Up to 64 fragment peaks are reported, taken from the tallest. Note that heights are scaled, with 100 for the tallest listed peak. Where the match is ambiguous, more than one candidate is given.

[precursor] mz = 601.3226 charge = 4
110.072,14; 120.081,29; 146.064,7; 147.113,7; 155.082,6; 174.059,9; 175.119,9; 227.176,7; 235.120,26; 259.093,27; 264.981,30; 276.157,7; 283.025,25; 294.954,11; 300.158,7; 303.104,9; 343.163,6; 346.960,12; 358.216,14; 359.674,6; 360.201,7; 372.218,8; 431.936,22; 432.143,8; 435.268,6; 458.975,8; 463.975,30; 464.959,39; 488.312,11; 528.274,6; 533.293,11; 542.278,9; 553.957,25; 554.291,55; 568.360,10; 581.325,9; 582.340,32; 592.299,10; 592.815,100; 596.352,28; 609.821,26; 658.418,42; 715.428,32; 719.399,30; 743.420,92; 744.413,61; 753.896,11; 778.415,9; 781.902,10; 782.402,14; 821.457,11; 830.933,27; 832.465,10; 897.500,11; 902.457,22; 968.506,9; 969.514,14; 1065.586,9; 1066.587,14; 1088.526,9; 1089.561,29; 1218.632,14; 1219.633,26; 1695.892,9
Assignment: ATGRPLFPGSTVEEQLHFIFR 90%
Mods: none | Molecular formula: C111H168N30O30 | Theoretical neutral mass: 2401.2543 Da | Mass error: +2.9 ppm | Bond coverage: 9 of 20 | Source protein: Cyclin-dependent kinase 16 (CDK16, Q00536)
Matched peaks:
* 110.07 = imm(H)
* 120.08 = imm(F)
* 155.08 = b2-H2O
* 175.12 = y1
* 343.16 = int PGST
* 358.22 = int PLF
* 360.20 = y5++
* 372.22 = b7++
* 435.27 = y3
* 553.96 = y14+++
* 568.36 = a6
* 582.34 = y4
* 592.82 = b12++
* 596.35 = b6
* 609.82 = y9++
* 715.43 = a7
* 719.40 = y5
* 743.42 = b7
* 781.90 = y13++
* 782.40 = y13++ isotope
* 897.50 = b9
* 902.46 = b17-NH3++
* 1218.63 = y9

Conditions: Sample origin: Homo sapiens. Fragmentation: HCD.